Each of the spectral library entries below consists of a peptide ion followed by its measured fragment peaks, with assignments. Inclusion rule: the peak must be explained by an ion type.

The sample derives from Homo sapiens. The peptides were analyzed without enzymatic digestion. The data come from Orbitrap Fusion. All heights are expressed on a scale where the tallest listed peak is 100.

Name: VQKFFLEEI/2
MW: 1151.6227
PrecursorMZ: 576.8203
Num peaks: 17
84.080 2 imm. K-NH3
86.096 5 imm. L/I
102.055 1 imm. E
120.080 2 imm. F
132.102 3 y1
228.134 3 b2
243.134 6 y2-H2O
261.144 2 y2
372.177 1 y3-H2O
503.296 1 b4
650.366 1 b5
763.451 3 b6
797.411 1 y6
892.493 4 b7
925.501 9 y7
1021.535 11 b8
1152.630 100 prec
ID confidence: high

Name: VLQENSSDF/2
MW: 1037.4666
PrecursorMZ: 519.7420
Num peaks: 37
84.044 5 imm. E-H2O
86.096 13 imm. L/I
88.039 4 imm. D
101.071 10 imm. Q
120.081 70 imm. F
166.087 78 y1
185.165 16 a2
202.082 3 int(NS)
203.066 4 int(SD)
213.160 10 b2
240.098 4 int(QE-H2O)
242.150 4 int(LQ)
258.109 6 int(QE)
263.103 4 y2-H2O
272.088 2 int(SSD-H2O)
281.114 27 y2
290.099 3 int(SSD)
341.219 13 b3
354.141 3 int(QEN-H2O)
368.146 5 y3
372.152 4 int(QEN)
455.178 8 y4
470.261 11 b4
510.736 7 prec-H2O++
569.221 6 y5
584.305 14 b5
653.326 3 b6-H2O
654.312 4 b6-NH3
671.336 10 b6
698.261 5 y6
740.357 6 b7-H2O
741.345 6 b7-NH3
758.367 11 b7
826.322 4 y7
855.385 7 b8-H2O
856.370 17 b8-NH3
873.394 100 b8
ID confidence: high

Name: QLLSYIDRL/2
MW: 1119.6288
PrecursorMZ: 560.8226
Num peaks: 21
84.044 16 imm. Q-NH3
86.096 100 imm. L/I
101.071 12 a1
136.076 33 imm. Y
214.155 62 a2
224.140 35 b2-H2O
225.123 9 b2-NH3
242.150 33 b2
271.177 10 y2-NH3
288.204 36 y2
338.208 16 b3-NH3
355.234 16 b3
386.204 8 y3-NH3
403.231 37 y3
425.240 14 b4-NH3
516.315 58 y4
679.378 36 y5
766.410 80 y6
879.494 39 y7
972.514 12 b8-NH3
973.518 13 b8-NH3 13C
ID confidence: high